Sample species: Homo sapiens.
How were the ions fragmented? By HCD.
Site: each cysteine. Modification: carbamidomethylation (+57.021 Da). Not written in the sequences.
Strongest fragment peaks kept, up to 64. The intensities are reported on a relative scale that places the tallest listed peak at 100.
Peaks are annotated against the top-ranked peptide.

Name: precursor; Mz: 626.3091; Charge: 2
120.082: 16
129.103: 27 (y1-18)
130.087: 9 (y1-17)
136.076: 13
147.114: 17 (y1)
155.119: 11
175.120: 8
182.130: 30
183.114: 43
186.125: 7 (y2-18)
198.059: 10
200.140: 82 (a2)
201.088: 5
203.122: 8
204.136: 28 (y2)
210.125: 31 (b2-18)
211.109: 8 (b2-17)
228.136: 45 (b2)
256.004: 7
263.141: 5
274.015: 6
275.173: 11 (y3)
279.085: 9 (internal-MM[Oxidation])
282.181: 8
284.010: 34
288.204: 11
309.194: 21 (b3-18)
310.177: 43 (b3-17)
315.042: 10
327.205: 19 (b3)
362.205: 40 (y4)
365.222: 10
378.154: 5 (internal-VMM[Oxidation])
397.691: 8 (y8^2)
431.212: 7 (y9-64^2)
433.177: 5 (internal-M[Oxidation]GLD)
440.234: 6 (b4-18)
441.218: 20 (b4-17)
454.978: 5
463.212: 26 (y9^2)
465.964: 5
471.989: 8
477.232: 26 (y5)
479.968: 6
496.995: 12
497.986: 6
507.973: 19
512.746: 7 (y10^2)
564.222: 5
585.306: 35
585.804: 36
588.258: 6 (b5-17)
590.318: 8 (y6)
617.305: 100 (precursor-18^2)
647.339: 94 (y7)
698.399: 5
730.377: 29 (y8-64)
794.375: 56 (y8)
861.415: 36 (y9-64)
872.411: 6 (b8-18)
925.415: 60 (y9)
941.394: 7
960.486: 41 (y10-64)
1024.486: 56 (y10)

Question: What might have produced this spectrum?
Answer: QVVMM[Oxidation]GLDSAGK (confidence 99%)

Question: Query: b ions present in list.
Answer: b2 and b3.

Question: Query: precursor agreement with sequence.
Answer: A theoretical m/z of 626.3072 puts the error at +3.0 ppm.

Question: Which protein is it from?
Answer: ADP-ribosylation factor-like protein 11 (ARL11, Q969Q4), residues 14 to 25.

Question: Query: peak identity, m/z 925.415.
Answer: The ion observed at m/z 925.415 is y9. It represents the last 9 residues (MMGLDSAGK), charge 1+.